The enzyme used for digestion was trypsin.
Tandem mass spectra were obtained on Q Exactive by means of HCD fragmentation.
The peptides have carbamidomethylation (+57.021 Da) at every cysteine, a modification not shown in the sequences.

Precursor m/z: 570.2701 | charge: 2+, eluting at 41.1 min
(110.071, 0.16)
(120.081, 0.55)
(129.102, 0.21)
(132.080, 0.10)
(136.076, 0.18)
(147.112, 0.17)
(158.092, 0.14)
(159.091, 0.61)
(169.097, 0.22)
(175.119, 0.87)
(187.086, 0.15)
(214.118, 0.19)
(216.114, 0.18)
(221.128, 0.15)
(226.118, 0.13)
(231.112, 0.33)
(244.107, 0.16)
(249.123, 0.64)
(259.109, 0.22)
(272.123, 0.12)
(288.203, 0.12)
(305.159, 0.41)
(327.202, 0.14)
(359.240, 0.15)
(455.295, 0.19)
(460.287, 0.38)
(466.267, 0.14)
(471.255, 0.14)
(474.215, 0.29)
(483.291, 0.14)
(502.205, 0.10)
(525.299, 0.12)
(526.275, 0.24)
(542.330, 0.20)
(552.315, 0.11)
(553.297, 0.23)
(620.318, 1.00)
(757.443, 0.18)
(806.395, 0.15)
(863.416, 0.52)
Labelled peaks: y1 at 175.12, y2 at 288.20, y3 at 359.24, y4 at 460.29, y5 at 620.32, y6 at 806.40, y7 at 863.42, y1-NH3 at 158.09, b2-H2O at 259.11, b4-H2O at 502.21, a2 at 249.12, internal GW-CO at 216.11, internal GW at 244.11, immonium F at 120.08, immonium W at 159.09
Hits: {"EFGWCTAIR": 0.99}
PTMs: only the fixed ones; Monoisotopic mass: 1138.5230 Da; Bond coverage: 7 of 8; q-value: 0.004; Neutral mass: 1138.526 Da